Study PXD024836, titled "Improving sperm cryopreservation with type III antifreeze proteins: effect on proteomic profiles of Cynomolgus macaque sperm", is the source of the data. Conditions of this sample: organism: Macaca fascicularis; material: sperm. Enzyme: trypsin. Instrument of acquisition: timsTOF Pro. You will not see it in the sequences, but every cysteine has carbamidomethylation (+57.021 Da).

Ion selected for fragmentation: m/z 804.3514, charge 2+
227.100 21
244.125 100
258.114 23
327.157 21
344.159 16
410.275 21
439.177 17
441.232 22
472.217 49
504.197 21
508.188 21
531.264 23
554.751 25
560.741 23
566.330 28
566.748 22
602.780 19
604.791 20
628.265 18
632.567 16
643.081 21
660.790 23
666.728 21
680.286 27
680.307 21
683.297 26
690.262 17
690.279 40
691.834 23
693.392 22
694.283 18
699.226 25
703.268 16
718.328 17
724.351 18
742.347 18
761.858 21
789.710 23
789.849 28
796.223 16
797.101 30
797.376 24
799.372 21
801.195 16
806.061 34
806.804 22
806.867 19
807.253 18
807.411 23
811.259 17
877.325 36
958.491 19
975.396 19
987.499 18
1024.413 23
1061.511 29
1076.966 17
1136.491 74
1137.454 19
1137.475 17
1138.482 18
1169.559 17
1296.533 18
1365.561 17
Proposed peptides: {"TNSSHYGEFLPMPQ": "45%"}
Peaks accounted for: 244.125 is y2, 472.217 is y4, 690.279 is b6, 1136.491 is b10, 227.100 is y2-NH3